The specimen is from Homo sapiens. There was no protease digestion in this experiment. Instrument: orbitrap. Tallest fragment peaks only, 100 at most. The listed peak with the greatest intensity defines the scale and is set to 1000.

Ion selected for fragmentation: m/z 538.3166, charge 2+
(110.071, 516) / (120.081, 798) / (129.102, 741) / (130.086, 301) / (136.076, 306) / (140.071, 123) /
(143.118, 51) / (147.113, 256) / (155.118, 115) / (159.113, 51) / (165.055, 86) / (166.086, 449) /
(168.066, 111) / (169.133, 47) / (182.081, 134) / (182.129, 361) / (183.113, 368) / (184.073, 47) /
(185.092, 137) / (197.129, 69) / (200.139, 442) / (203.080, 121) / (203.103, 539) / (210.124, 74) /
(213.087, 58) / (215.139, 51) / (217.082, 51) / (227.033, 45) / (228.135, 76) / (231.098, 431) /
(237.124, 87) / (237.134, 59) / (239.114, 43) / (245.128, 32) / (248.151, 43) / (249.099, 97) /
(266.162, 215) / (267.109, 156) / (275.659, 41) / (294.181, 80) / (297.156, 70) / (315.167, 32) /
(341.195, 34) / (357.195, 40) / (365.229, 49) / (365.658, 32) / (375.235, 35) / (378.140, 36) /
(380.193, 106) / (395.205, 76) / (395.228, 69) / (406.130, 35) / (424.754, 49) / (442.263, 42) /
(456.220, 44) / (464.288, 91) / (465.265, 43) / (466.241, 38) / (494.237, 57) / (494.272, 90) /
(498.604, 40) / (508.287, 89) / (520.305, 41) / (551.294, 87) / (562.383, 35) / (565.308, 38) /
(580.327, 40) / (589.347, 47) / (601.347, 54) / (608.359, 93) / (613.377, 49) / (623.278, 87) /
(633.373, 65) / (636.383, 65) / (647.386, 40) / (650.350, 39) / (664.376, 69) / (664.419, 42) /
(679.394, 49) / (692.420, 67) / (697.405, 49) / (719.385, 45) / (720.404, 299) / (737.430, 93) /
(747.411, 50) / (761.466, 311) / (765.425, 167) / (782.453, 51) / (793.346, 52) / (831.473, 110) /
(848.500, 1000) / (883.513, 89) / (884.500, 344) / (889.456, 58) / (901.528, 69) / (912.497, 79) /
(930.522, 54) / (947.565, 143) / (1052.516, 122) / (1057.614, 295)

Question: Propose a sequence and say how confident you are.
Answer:
1. QVSPRITFK (0.99)

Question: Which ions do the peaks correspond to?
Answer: [(120.081, "F immonium"), (129.102, "y_1-H2O"), (130.086, "y_1-NH3"), (147.113, "y_1"), (200.139, "a_2"), (210.124, "b_2-H2O"), (228.135, "b_2"), (275.659, "b_5-H2O++"), (294.181, "y_2"), (297.156, "b_3-H2O"), (315.167, "b_3"), (341.195, "SPR internal"), (395.228, "y_3"), (424.754, "y_7++"), (465.265, "b_8++"), (551.294, "b_5-NH3"), (647.386, "y_5-NH3"), (664.376, "b_6-NH3"), (664.419, "y_5"), (761.466, "y_6"), (765.425, "b_7-NH3"), (782.453, "b_7"), (831.473, "y_7-NH3"), (848.500, "y_7"), (912.497, "b_8-NH3"), (947.565, "y_8")]

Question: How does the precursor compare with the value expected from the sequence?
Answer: Theoretical m/z 538.3166; mass error +0.1 ppm.